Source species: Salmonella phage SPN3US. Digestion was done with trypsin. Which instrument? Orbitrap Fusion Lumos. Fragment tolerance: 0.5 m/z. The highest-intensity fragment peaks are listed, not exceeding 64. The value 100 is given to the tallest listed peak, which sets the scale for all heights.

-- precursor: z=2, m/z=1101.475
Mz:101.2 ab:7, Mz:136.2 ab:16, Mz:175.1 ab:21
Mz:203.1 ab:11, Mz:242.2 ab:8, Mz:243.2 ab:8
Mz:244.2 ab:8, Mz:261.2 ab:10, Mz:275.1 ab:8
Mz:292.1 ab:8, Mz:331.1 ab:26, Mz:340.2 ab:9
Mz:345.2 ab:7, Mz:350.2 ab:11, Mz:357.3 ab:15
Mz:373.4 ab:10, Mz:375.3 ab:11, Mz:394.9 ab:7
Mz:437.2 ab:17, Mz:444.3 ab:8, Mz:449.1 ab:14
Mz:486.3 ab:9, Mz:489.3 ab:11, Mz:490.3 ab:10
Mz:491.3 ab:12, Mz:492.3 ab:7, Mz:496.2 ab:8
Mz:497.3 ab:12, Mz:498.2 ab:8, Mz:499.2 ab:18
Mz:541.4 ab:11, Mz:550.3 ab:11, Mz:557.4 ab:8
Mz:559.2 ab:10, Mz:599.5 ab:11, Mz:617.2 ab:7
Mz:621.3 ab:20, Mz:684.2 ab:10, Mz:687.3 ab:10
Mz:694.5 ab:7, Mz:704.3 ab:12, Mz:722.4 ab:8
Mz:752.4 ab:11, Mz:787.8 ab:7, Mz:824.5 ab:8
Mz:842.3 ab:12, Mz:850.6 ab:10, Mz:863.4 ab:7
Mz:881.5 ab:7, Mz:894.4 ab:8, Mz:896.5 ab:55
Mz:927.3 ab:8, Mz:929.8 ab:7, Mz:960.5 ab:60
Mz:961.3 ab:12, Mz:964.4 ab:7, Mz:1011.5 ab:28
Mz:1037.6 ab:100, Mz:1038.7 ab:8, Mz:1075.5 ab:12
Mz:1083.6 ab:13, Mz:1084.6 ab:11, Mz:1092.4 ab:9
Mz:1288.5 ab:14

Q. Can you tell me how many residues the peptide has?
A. Number of residues: 18.

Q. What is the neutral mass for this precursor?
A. By the relation M = (m/z − 1.00728) × 2, M is 2200.935 Da.

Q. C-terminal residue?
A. Arginine (R).

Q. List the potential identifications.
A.
1. SDQLDYQNYDPNQALM(+15.99)DR	very strong, 99%

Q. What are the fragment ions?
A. y8 (960.5); b3 (331.1); y1 or a2 (175.1); y5 (621.3); y3 (437.2); imm. Y (136.2); y9 (1075.5); b6-H2O (704.3); y4 (550.3); b2 (203.1); b5-H2O (541.4); b5 (559.2); p-H2O(2+) (1092.4); b4 (444.3); b6 (722.4); y7 (863.4); b8 (964.4)

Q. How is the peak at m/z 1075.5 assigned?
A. You are looking at y9 at m/z 1075.5, which corresponds to the last 9 residues (DPNQALMDR), charge 1+.

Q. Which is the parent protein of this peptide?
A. Putative tail fibre protein (SPN3US_0239, G5DEY2), residues 132 to 149.

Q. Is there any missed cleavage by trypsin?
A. The peptide contains none.

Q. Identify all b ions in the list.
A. b2, b3, b4, b5, b6 and b8.